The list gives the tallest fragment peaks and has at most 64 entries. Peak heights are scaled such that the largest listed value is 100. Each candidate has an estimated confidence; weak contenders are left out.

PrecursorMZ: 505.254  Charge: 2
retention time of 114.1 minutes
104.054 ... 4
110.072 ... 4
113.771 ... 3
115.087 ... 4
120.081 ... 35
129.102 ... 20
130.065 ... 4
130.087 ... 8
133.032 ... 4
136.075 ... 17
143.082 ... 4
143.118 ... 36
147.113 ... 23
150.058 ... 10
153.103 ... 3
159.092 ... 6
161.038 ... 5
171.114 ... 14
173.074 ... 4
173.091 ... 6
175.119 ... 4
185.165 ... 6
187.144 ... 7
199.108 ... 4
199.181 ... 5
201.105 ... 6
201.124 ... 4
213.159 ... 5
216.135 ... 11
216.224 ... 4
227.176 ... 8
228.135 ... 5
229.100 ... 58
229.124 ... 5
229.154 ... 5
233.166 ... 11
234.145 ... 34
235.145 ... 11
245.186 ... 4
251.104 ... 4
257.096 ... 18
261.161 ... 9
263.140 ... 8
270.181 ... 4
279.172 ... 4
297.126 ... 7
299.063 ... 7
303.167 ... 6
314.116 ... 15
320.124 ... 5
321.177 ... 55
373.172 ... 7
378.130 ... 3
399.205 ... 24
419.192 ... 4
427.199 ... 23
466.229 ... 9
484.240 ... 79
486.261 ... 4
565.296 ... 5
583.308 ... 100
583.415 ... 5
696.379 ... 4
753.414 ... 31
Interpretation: C(+39.99)LGLVYSSK
Conf.: favoured
Neutral mass: 1008.493 Da
Peak assignments:
* 129.102 = y1-H2O
* 130.087 = y1-NH3
* 136.075 = Y immonium
* 143.118 = internal LG-CO
* 147.113 = y1
* 171.114 = internal LG
* 185.165 = internal LV-CO
* 213.159 = internal LV
* 216.135 = y2-H2O
* 229.100 = a2
* 234.145 = y2
* 235.145 = internal VY-CO
* 251.104 = internal YS
* 257.096 = b2
* 263.140 = internal VY
* 270.181 = internal GLV
* 303.167 = y3-H2O
* 314.116 = b3
* 321.177 = y3
* 399.205 = a4
* 427.199 = b4
* 466.229 = y4-H2O
* 484.240 = y4
* 565.296 = y5-H2O
* 583.308 = y5
* 753.414 = y7

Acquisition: Proteolysis: trypsin. MS2 fragmentation method: HCD.